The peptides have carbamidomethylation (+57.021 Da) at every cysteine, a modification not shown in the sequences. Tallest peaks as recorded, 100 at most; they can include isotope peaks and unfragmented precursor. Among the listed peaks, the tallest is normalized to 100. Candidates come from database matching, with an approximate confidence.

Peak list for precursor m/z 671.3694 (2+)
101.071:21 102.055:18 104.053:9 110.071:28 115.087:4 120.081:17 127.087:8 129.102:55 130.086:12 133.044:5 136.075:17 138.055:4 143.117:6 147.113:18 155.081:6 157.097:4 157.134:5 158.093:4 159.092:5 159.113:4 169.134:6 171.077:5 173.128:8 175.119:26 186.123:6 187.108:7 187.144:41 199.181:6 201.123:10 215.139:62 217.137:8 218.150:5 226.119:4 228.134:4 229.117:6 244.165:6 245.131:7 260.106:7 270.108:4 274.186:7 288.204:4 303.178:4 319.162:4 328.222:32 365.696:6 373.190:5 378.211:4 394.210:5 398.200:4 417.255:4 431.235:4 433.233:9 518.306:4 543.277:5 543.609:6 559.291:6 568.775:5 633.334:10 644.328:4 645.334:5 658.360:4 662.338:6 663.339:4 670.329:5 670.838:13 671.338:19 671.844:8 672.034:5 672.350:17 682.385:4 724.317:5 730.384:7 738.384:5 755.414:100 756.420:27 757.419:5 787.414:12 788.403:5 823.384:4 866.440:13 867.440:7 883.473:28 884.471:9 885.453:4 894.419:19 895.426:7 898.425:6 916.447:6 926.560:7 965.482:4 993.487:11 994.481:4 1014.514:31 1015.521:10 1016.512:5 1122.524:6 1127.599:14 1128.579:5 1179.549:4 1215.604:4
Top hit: TLLMQPVQQQR
Confidence: secure
Modified residues: none
Formula: C57H100N18O17S
Monoisotopic mass: 1340.7235 Da
Protein: Platelet-activating factor receptor (PTAFR, P25105)
Taxon: Homo sapiens
Neutral mass: 1340.724 Da
Stretches of unproven order: T1-L2
Identified fragments: 101.071 immonium Q; 104.053 immonium M; 158.093 y1-NH3; 175.119 y1; 187.144 a2; 215.139 b2; 303.178 y2; 328.222 b3; 373.190 int LMQ; 378.211 y6++; 431.235 y3; 559.291 y4; 658.360 y5; 738.384 y6-NH3; 755.414 y6; 756.420 y6 M+1; 757.419 y6 M+2; 866.440 y7-NH3; 867.440 y7-NH3 M+1; 883.473 y7; 884.471 y7 M+1; 1014.514 y8; 1015.521 y8 M+1; 1127.599 y9

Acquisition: Sample: Homo sapiens. Extracellular vesicles isolated from macrophage culture supernatants, digested and analysed by LC-MS/MS on a Q Exactive. Recorded for this sample: material: extracellular vesicles from monocyte-derived macrophages. The digestion used trypsin. Fragmentation mode: HCD.